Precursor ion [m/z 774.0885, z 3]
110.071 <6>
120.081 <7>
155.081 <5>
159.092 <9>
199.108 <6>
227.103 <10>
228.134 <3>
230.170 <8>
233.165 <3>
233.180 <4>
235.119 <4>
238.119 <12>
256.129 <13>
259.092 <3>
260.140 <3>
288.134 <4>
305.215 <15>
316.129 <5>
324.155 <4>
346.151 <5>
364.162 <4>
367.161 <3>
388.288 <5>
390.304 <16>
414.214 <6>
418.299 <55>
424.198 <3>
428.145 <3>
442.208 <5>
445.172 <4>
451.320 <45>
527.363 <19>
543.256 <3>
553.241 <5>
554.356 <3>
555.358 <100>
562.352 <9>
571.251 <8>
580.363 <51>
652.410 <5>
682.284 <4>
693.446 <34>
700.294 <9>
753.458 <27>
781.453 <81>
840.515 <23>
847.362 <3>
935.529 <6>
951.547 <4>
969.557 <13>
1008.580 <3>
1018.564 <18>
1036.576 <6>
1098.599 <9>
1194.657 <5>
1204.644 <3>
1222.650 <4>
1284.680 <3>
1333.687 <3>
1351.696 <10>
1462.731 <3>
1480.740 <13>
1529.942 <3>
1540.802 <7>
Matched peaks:
451.320: y1 +K[+304.2071]
580.363: y2 +E
693.446: y3 +L
840.515: y4 +F
969.557: y5 +E
1098.599: y6 +E
1284.680: y7 +W
418.299: b1 +[+304.2071]-I
555.358: b2 +H
652.410: b3 +P
781.453: b4 +E
935.529: b6 +PG
1036.576: b7 +T
1222.650: b8 +W
1351.696: b9 +E
1480.740: b10 +E
562.352: y2-H2O
951.547: y5-H2O
1018.564: b7-H2O
1204.644: b8-H2O
1333.687: b9-H2O
1462.731: b10-H2O
390.304: a1
527.363: a2
753.458: a4
1008.580: a7
1194.657: a8
155.081: internal-PG
199.108: internal-PE-CO
227.103: internal-PE
235.119: internal-HP
238.119: internal-PGT-H2O
256.129: internal-PGT
259.092: internal-EE
260.140: internal-TW-CO
288.134: internal-TW
316.129: internal-WE
324.155: internal-PEP
346.151: internal-HPE-H2O
364.162: internal-HPE
442.208: internal-PGTW
445.172: internal-WEE
571.251: internal-PGTWE
700.294: internal-PGTWEE
110.071: immonium H
120.081: immonium F
159.092: immonium W
305.215: intact tag
Call: [+304.2071]-IHPEPGTWEEFLEK[+304.2071]
Conf.: 99%
Modifications: a TMTpro tag on the N-terminus and a TMTpro tag on K14 | Calculated monoisotopic mass: 2319.2396 Da | Error: +1.7 ppm | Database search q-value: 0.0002 | Protein: Sulfotransferase 1 family member D1 (Sult1d1, Q3UZZ6) | Location: 148-161 | Order taken from the database: P5-G6

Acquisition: Sample origin: Mus musculus. Conditions of this sample: strain: C57BL/6J; genotype: wild type; mixed in run: ages 6, 15, 24 and 30 months. Protease for the digest: trypsin. Recorded on Orbitrap Fusion Lumos.